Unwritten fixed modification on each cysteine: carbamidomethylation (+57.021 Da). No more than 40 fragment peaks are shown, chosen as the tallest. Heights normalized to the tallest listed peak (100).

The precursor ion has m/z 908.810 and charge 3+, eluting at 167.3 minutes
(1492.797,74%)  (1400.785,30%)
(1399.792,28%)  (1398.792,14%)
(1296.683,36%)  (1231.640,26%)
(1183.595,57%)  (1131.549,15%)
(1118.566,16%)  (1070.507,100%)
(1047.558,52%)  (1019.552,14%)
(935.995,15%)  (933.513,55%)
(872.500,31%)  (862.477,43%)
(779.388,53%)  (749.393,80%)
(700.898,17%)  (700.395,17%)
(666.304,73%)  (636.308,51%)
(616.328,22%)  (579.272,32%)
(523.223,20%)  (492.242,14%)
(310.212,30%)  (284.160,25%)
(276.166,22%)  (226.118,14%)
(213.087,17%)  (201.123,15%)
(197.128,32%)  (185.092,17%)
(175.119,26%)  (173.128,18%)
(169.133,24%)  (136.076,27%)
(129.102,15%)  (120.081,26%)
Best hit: ANHAELILANPSPVLIYQISSSETR selected as M+1 90%
Molecular formula: C120H195N33O39 | Theoretical neutral mass: 2722.4290 Da | From protein: Squalene monooxygenase (SQLE, Q14534) | Protein positions: 319-343
Matched peaks: 1070.507 y9+; 749.393 b7+; 1492.797 y13+; 666.304 y6+; 1183.595 y10+; 933.513 b9+; 779.388 y7+; 1047.558 b10+; 636.308 b6+; 862.477 b8+; 1296.683 y11+; 197.128 int. PV; 579.272 y5+; 310.212 int. PVL; 136.076 imm(Y); 175.119 y1+; 1231.640 b12+; 284.160 int. SPV; 169.133 int. PV-CO; 616.328 b12++; 276.166 y2+; 523.223 b5+; 173.128 int. IS-CO; 185.092 int. PS; 201.123 int. IS; 492.242 y4+

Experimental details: Sample from Homo sapiens. Sample conditions: run type: fraction series; strain: HEK293; material: cells; dose: 250 µg peptide; fraction: 04. Digestion protease: trypsin. Method used for fragmentation: HCD.